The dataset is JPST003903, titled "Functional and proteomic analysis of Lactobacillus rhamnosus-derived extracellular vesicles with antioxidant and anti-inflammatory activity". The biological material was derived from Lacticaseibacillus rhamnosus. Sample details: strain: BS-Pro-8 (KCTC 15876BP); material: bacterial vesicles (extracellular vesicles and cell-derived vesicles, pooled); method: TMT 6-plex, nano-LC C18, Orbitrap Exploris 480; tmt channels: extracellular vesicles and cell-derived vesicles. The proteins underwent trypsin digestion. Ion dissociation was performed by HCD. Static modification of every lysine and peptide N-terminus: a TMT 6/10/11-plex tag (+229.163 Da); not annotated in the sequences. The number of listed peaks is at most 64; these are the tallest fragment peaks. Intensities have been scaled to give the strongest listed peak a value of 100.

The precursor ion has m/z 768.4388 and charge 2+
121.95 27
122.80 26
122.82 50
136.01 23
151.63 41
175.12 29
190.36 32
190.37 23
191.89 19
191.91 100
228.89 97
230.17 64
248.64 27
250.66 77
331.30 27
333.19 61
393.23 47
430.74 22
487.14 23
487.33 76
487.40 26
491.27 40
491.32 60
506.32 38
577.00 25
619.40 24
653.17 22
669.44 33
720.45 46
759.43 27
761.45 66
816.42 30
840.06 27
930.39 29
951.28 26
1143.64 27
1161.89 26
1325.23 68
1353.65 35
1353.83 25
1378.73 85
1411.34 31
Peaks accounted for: 175.12 (y1 +R) | 333.19 (y3 +AS) | 816.42 (y8) | 1143.64 (y11 +LIT) | 393.23 (b1 +Y) | 506.32 (b2 +L) | 619.40 (b3 +I) | 720.45 (b4 +T) | 759.43 (prec-H2O²⁺) | 230.17 (tag ion)
Likeliest peptide: YLITPLSADASR, confident
Modified residues: only the fixed ones; Chemical formula: C66[13C]4H115N16[15N]O21; Calculated mass: 1534.8558 Da; Intensity explained: 23%; Bond coverage: 6 of 11